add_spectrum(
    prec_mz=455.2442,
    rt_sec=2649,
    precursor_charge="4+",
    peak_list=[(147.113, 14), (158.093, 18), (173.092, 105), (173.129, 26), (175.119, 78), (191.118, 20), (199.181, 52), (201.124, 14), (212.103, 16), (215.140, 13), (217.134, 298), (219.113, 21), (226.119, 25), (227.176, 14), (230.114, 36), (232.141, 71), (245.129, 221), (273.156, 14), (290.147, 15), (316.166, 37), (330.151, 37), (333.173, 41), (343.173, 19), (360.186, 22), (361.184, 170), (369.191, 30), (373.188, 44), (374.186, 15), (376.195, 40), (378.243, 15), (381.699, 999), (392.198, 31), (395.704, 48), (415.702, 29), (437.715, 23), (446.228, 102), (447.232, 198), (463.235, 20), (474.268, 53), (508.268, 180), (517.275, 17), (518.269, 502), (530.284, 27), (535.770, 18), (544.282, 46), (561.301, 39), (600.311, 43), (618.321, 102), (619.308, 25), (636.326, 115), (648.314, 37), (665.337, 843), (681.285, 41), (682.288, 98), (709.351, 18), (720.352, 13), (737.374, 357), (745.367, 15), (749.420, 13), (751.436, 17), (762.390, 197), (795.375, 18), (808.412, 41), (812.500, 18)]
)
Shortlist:
#1 DKQNKPTGFALGSIEGR (prob. 0.90)
Monoisotopic mass: 1816.9432 Da
Mass error: +2.5 ppm
Matched intensity: 12%
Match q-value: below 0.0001
Protein match: mRNA export factor (Rae1, G3HBL0)
Location: 223-239
Order not fixed by the main ion series: D1-A10
Fragment assignments:
y3: 361.18
y6: 618.32
y1: 175.12
y2: 232.14
y4: 474.27
b10^2+: 544.28
y6-H2O: 600.31
y5: 561.30
b2-H2O: 226.12
y3-H2O: 343.17
y1-NH3: 158.09
b10-NH3^2+: 535.77
Likely interfering peptide: FPFAANSR [z=2] - b2 245.13, y3 376.20, b3 392.20, y4 447.23, b4 463.24, y5 518.27, b6 648.31, y6 665.34, y7 762.39

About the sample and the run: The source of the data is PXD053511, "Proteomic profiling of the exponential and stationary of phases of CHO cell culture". The sample analysed here came from Cricetulus griseus. Recorded for this sample: strain: CHO-K1GS (non-antibody producing); material: cell pellet; medium: CD FortiCHO with 4 mM L-glutamine; treatment: cycloheximide before harvest; dose: 100 µg/ml for 5 min; time: 96 h (exponential phase). Protein digestion was performed with trypsin. Instrument used: Orbitrap Eclipse. Fragmentation used: HCD.